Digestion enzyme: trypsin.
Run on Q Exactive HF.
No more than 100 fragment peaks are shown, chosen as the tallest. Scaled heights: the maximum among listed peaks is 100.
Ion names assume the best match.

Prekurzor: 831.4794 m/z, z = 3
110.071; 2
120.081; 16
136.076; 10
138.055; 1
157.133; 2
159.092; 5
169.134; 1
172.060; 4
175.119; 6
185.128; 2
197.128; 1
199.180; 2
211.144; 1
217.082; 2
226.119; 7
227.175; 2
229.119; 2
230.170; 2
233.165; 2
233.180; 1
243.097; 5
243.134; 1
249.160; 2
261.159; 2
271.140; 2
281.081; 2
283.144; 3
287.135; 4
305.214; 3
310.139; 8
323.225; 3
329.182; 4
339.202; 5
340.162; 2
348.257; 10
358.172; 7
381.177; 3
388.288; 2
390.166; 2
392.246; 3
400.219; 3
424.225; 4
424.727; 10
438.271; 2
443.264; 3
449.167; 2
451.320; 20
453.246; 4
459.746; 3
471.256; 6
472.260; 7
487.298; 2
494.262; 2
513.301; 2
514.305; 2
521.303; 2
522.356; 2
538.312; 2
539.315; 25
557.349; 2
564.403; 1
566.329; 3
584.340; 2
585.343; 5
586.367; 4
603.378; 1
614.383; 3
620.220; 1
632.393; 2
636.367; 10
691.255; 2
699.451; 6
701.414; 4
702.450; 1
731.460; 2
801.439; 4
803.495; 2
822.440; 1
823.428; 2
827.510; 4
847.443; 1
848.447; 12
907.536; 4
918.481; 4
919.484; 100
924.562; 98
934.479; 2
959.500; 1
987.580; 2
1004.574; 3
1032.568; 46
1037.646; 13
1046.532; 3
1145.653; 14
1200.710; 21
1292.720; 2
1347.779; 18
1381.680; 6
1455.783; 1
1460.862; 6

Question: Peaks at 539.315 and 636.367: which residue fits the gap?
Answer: The two peaks differ by 97.052; this matches proline (P), residue mass 97.053.

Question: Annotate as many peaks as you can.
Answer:
y1	175.119
y4	487.298
y5	586.367
y6	699.451
y7	827.510
y8	924.562
y9	1037.646
y10	1200.710
y11	1347.779
y12	1460.862
b1	392.246
b2	539.315
b3	636.367
b5	848.447
b6	919.484
b7	1032.568
b8	1145.653
b9	1292.720
b10	1455.783
y8-17	907.536
b2-18	521.303
a7	1004.574
int AI-28	157.133
int AI	185.128
int IL-28	199.180
int IP	211.144
int PQ	226.119
int IL	227.175
int LF-28	233.165
int LF	261.159
int PPD	310.139
int IPQ	339.202
int PPDA	381.177
int LFY	424.225
int PQIV	438.271
int PPDAI	494.262
int PQIVQ	566.329
F immonium	120.081
Y immonium	136.076
cleaved tag	305.214

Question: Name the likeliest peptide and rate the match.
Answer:
- (+304.21)-SFPPDAILFYIPQIVQALR (99%)

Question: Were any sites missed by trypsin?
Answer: Zero missed sites.

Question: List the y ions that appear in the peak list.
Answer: y1, y4, y5, y6, y7, y8, y9, y10, y11 and y12.